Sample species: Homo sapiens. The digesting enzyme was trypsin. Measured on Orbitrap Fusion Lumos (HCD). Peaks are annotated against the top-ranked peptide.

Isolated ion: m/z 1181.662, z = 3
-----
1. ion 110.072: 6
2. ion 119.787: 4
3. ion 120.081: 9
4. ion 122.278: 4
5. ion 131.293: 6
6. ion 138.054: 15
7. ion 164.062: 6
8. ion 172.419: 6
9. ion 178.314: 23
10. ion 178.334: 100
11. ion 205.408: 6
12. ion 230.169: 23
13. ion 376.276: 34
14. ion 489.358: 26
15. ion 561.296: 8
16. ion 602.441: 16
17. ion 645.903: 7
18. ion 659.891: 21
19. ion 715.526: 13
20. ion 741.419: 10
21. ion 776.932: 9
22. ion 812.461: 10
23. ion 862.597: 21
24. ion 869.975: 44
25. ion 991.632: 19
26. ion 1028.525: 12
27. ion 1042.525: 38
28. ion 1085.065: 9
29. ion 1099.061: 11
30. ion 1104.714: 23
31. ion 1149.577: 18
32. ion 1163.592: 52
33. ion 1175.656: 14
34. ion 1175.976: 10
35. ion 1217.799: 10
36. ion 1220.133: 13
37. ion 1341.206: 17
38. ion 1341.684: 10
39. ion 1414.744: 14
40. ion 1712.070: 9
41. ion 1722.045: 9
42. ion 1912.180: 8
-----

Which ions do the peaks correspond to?
110.07,imm(H)
120.08,imm(F)
230.17,whole tag
376.28,y1
489.36,y2
602.44,y3
659.89,b10++
715.53,y4
741.42,b11++
776.93,b12++
812.46,b13++
862.60,y5
869.98,b14++
991.63,y6
1042.53,b17++
1099.06,b18++
1104.71,y7
1163.59,b19++
1175.66,parent-H2O+++
1175.98,parent-NH3+++
1217.80,y8
1220.13,b20++
1341.21,b22++
1414.74,b23++

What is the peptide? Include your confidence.
- TLEGGRK[TMT6plex]PLHYAADC[Carbamidomethyl]GQLEILEFLLLK[TMT6plex] 99%

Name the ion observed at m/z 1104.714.
m/z 1104.714 is due to y7, that is, the last 7 residues (LEFLLLK), charge 1+.